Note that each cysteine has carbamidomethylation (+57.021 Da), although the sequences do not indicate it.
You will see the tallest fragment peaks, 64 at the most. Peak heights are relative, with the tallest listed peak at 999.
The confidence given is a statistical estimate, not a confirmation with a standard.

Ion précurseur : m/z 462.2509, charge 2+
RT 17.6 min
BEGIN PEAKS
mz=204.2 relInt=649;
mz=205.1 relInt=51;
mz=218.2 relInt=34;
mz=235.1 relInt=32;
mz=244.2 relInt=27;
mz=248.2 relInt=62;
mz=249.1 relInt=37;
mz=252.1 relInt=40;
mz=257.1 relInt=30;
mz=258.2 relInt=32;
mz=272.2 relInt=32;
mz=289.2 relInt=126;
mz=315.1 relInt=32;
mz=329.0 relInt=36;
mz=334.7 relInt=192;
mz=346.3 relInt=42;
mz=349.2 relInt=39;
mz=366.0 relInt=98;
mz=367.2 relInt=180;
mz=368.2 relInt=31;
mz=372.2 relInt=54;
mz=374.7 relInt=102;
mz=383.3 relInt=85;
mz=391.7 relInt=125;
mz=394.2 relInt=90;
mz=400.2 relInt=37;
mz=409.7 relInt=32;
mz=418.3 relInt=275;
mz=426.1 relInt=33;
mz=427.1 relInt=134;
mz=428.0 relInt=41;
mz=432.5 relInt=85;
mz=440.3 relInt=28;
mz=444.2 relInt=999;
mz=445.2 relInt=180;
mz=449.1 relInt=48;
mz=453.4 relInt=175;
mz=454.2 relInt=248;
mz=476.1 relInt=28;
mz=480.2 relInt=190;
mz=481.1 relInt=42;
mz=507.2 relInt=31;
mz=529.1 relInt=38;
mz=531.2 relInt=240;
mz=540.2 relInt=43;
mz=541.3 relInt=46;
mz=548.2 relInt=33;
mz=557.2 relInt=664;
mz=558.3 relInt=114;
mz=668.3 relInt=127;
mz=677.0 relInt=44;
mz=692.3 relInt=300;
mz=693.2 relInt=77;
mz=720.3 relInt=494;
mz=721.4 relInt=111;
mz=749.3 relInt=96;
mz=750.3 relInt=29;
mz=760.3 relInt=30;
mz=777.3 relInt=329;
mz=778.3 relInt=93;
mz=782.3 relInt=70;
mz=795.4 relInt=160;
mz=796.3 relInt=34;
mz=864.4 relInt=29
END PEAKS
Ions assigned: 204.2: y2 +GK | 367.2: y3 +Y | 480.2: y4 +L | 258.2: b2 +RT | 444.2: b4 +AD | 557.2: b5 +L | 720.3: b6 +Y | 777.3: b7 +G | 349.2: y3-H2O | 289.2: y5-H2O^2 | 749.3: y7-H2O | 426.1: b4-H2O | 427.1: b4-NH3 | 540.2: b5-NH3 | 760.3: b7-NH3 | 453.4: precursor-H2O^2 | 368.2: y3 iso1 | 428.0: b4-NH3 iso1 | 445.2: b4 iso1 | 481.1: y4 iso1 | 558.3: b5 iso1 | 721.4: b6 iso1 | 778.3: b7 iso1
Candidate: RTADLYGK [99%]
Modifications: none
Elemental formula: C40H66N12O13
Error: +0.0 ppm
Intensity explained: 60%
Backbone bonds with an ion: 5 of 7
Source protein: Homoserine kinase (thrB, P04948)
Location: 70-77
Taxon: Bacillus subtilis
Order taken from the database: R1-T2, A3-D4

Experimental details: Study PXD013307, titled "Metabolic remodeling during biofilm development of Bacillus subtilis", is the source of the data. The sample originates from Bacillus subtilis subsp. subtilis NCIB 3610 = ATCC 6051 = DSM 10. Sample details: strain: NCIB 3610; material: pellicle biofilm cells; time: 32 h. Cleavage enzyme: trypsin. Fragmented using HCD. MS2 resolution: low (0.5 m/z tolerance).